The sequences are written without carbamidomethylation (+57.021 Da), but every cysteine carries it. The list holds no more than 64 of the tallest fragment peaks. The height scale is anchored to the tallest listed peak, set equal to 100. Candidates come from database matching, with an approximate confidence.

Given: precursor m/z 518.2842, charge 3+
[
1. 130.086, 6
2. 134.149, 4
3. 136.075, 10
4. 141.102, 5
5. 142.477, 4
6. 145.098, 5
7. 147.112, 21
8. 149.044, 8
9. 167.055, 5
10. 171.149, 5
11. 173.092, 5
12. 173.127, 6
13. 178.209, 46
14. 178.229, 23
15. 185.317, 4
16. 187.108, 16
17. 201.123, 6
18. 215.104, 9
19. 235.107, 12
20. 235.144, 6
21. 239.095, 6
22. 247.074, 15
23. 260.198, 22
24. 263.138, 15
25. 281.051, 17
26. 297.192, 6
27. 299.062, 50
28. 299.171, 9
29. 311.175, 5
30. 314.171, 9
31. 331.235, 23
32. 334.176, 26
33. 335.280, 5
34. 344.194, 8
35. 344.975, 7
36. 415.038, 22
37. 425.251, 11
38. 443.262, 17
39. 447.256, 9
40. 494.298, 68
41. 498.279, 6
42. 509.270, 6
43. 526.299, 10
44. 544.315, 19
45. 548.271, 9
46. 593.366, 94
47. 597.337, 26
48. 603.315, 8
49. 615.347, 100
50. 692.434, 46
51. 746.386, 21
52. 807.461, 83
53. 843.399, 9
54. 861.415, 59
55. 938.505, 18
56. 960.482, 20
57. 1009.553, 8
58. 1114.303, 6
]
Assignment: K(gg)TVTAMDVVYALK
Match probability: 99%
Other possibilities: none
Modified residues: a diglycine remnant of ubiquitin on K1
Molecular formula: C69H117N17O21S
Precursor mass error: -1.5 ppm
Explained intensity: 76%
Backbone bonds with an ion: 11 of 12
Taxon: Homo sapiens
Order taken from the database: K1-T2
Ion assignments:
m/z 130.086: y(1)-NH3
m/z 136.075: imm Y
m/z 145.098: internal TA-CO
m/z 147.112: y(1)
m/z 173.092: internal TA
m/z 173.127: internal TV-CO
m/z 187.108: internal DV-CO
m/z 201.123: internal TV
m/z 215.104: internal DV
m/z 235.107: internal YA
m/z 235.144: internal VY-CO
m/z 247.074: internal MD
m/z 260.198: y(2)
m/z 263.138: internal VY
m/z 297.192: y(5)++
m/z 299.171: b(5)-H2O++
m/z 314.171: internal DVV
m/z 331.235: y(3)
m/z 334.176: internal VYA
m/z 344.194: b(2)
m/z 425.251: b(3)-H2O
m/z 443.262: b(3)
m/z 494.298: y(4)
m/z 526.299: b(4)-H2O
m/z 544.315: b(4)
m/z 593.366: y(5)
m/z 597.337: b(5)-H2O
m/z 615.347: b(5)
m/z 692.434: y(6)
m/z 746.386: b(6)
m/z 807.461: y(7)
m/z 843.399: b(7)-H2O
m/z 861.415: b(7)
m/z 938.505: y(8)
m/z 960.482: b(8)

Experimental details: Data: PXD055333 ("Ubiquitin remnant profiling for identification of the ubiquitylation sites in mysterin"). organism=Homo sapiens. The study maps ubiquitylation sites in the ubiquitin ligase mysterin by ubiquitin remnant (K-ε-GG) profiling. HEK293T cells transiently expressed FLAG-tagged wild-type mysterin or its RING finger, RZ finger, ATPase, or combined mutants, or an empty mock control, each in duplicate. The sample: strain: HEK293T; material: cells; extract: K-ε-GG ubiquitin remnant peptide enrichment. The digesting enzyme was trypsin. Fragmentation by HCD; spectra measured on Orbitrap Fusion Lumos.